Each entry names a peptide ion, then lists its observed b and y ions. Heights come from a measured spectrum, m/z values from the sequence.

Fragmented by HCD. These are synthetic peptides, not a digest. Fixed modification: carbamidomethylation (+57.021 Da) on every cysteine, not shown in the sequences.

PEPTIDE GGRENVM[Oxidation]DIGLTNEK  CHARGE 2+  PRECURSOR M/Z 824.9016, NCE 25
147.113 17 y1
276.155 33 y2
390.198 17 y3
491.246 50 y4
661.352 67 y6
751.849 50 b14²⁺
774.436 83 y7
875.368 100 b8
988.452 50 b9
1158.557 67 b11
1259.605 33 b12

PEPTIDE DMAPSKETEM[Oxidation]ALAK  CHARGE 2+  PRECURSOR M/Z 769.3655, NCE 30
147.113 25 y1
218.150 23 y2
247.075 50 b2
318.112 21 b3
331.234 6 y3
402.271 3 y4
518.771 6 y9²⁺
549.307 4 y5
562.287 5 y10²⁺
568.734 6 b10²⁺
604.252 6 b11²⁺
610.813 100 y11²⁺
646.332 33 y12²⁺
678.349 3 y6
711.852 23 y13²⁺
759.334 5 b7
779.397 10 y7
860.382 2 b8
908.439 14 y8
989.424 2 b9
1036.534 7 y9
1123.566 7 y10
1207.497 4 b11
1220.619 20 y11
1391.618 2 b13

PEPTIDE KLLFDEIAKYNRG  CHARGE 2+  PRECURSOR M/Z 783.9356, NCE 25
242.186 11 b2
346.183 11 y3
355.270 20 b3
502.339 13 b4
509.247 32 y4
606.804 10 y10²⁺
617.366 26 b5
637.342 27 y5
663.346 100 y11²⁺
708.379 51 y6
719.888 65 y12²⁺
746.408 33 b6
821.463 34 y7
859.492 16 b7
930.529 18 b8
950.505 41 y8
1058.625 9 b9
1065.532 42 y9
1212.601 46 y10
1325.685 27 y11
1438.769 7 y12

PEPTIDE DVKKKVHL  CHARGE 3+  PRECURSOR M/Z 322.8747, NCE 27
132.102 63 y1
269.161 56 y2
376.761 100 y6²⁺
418.261 34 b7²⁺
426.295 44 y7²⁺
496.324 33 y4
624.419 46 y5

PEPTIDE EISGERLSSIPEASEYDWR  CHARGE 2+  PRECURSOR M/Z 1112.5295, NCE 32
175.119 9 y1
243.134 1 b2
361.198 100 y2
476.225 1 y3
639.289 6 y4
672.331 3 b6
854.918 4 y14²⁺
926.400 8 y7
959.479 3 b9
991.466 2 y17²⁺
1048.008 7 y18²⁺
1072.563 10 b10
1152.496 18 y9
1265.580 2 y10
1298.659 7 b12
1352.612 3 y11
1439.644 4 y12
1552.728 3 y13
1585.770 5 b15
1748.834 1 b16
1863.861 31 b17

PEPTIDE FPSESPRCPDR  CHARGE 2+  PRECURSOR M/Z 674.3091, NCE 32
175.119 100 y1
245.128 9 b2
332.160 4 b3
387.199 10 y3
400.695 6 y6²⁺
444.211 35 y7²⁺
461.203 4 b4
547.229 7 y4
548.235 5 b5
552.249 8 y9²⁺
587.253 2 b10²⁺
600.775 31 y10²⁺
801.389 6 b7
887.415 3 y7
961.420 2 b8
1173.499 55 b10

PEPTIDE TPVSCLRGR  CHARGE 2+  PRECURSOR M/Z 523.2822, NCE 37
175.119 35 y1
199.108 27 b2
232.140 14 y2
298.176 9 b3
331.182 3 y5²⁺
374.698 9 y6²⁺
385.208 3 b4
388.242 2 y3
424.232 12 y7²⁺
436.226 2 b8²⁺
472.758 100 y8²⁺
661.356 6 y5
748.388 21 y6
814.424 6 b7
847.457 12 y7
871.445 3 b8
944.509 2 y8

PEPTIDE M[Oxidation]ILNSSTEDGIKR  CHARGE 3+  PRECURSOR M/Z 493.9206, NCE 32
175.119 61 y1
208.653 2 y3²⁺
237.163 62 y4²⁺
261.127 58 b2
294.677 32 y5²⁺
303.214 31 y2
359.198 16 y6²⁺
374.211 43 b3
409.722 40 y7²⁺
453.238 37 y8²⁺
473.319 96 y4
488.254 26 b4
496.754 75 y9²⁺
553.775 100 y10²⁺
575.286 10 b5
588.346 97 y5
610.318 91 y11²⁺
662.318 4 b6
666.859 9 y12²⁺
717.389 75 y6
818.437 68 y7
905.469 55 y8
992.501 62 y9
1106.544 17 y10

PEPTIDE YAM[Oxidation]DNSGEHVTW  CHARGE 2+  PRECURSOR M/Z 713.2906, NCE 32
205.097 100 y1
235.108 71 b2
306.145 96 y2
382.143 25 b3
511.188 39 b9²⁺
542.272 29 y4
560.722 11 b10²⁺
728.336 25 y6
815.368 23 y7
884.309 12 b8
929.411 38 y8
1021.368 25 b9
1044.438 63 y9
1120.436 12 b10
1191.474 35 y10
1262.511 22 y11

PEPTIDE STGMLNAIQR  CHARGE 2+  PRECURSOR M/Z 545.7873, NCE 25
175.119 17 y1
189.087 49 b2
246.108 34 b3
303.178 25 y2
357.716 10 y6²⁺
377.149 23 b4
416.262 29 y3
423.237 6 y7²⁺
451.747 15 y8²⁺
487.299 33 y4
490.233 14 b5
502.271 15 y9²⁺
601.342 100 y5
604.276 2 b6
675.313 5 b7
714.426 92 y6
788.397 2 b8
845.466 16 y7
902.488 94 y8
916.456 2 b9